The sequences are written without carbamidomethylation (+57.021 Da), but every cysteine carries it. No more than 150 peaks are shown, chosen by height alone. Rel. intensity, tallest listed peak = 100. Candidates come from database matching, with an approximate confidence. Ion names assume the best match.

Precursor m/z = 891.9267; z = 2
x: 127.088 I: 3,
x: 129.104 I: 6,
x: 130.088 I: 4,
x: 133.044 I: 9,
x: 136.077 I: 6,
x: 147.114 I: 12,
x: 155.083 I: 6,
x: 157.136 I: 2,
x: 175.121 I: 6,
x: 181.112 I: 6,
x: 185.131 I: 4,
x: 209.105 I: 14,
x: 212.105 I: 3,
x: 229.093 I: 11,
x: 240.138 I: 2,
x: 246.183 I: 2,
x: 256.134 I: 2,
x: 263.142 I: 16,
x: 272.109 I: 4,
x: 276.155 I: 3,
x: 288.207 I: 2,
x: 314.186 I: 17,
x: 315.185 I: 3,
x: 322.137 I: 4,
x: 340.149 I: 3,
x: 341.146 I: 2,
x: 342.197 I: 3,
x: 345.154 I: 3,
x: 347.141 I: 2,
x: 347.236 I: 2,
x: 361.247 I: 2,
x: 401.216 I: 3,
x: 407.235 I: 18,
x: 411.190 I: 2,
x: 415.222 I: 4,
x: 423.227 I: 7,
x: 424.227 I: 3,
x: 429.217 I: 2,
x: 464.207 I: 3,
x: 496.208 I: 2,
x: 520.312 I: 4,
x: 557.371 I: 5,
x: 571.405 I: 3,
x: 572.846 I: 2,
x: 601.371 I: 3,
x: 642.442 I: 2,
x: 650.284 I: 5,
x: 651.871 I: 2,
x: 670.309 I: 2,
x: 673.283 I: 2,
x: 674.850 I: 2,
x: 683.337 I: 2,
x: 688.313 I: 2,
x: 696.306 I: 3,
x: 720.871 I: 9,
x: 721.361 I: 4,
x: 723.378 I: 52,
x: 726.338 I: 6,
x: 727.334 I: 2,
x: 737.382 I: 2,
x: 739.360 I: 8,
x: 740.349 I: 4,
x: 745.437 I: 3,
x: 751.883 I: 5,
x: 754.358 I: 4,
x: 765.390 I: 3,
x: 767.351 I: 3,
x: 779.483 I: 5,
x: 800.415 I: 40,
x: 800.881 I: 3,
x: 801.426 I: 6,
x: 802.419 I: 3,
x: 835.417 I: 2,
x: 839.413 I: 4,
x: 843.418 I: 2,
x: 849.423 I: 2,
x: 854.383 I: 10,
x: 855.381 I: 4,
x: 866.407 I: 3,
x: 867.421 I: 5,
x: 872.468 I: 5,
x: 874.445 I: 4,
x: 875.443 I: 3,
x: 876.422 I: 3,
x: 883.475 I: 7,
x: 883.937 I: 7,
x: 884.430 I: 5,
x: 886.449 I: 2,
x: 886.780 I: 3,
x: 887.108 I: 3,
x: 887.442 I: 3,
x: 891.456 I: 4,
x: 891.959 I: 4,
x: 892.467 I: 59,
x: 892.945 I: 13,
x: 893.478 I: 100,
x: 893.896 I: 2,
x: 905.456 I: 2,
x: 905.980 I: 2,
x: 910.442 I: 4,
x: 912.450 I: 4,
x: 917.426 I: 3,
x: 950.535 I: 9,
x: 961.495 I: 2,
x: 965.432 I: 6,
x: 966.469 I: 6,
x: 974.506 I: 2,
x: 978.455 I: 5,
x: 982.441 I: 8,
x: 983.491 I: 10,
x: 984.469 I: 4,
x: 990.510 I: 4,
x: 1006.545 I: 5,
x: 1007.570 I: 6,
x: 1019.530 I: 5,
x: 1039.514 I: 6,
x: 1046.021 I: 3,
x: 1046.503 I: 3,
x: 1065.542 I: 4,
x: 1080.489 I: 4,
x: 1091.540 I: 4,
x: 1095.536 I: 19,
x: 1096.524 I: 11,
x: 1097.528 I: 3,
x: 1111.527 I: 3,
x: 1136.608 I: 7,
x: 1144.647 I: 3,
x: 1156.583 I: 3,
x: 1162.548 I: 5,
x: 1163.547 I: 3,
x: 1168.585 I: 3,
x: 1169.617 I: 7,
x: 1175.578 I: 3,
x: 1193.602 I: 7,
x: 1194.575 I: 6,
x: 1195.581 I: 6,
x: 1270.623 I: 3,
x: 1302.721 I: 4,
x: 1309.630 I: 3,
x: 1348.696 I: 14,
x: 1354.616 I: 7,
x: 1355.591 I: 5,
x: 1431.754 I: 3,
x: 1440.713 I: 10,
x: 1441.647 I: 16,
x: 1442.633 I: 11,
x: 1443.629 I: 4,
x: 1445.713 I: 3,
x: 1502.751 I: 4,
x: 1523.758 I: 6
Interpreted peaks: 129.104 y1-H2O+, 130.088 y1-NH3+, 133.044 immonium C(cam), 147.114 y1+, 229.093 b4+, 276.155 y2+, 401.216 a6+, 423.227 y3+, 424.227 y3+ isotope, 429.217 b6+, 670.309 b8-H2O+, 688.313 b8+, 739.360 y6+, 854.383 y7+, 855.381 y7+ isotope, 982.441 y8+, 1095.536 y9+, 1194.575 y10+, 1195.581 y10+ isotope, 1354.616 y11+, 1441.647 y12+
Putative IDs:
1. GGGGISCVLQDGCVFEK (confidence 90%)
Modifications: only the fixed ones; Calculated mass: 1781.8077 Da; Precursor error: +17.5 ppm; Bonds covered: 11 of 16; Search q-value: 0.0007; Protein: Oxygen-dependent coproporphyrinogen-III oxidase, mitochondrial (CPOX, P36551); Protein positions: 186-202; Precursor neutral mass: 1781.839 Da; Specificity: one end was not made by the enzyme; Stretches of unproven order: G12-V14

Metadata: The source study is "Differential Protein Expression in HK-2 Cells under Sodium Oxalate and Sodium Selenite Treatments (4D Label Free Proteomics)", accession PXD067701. organism=Homo sapiens. Sample details: strain: HK-2; material: cells. Protease for the digest: trypsin. Fragmentation was carried out by HCD, with Q Exactive as the instrument.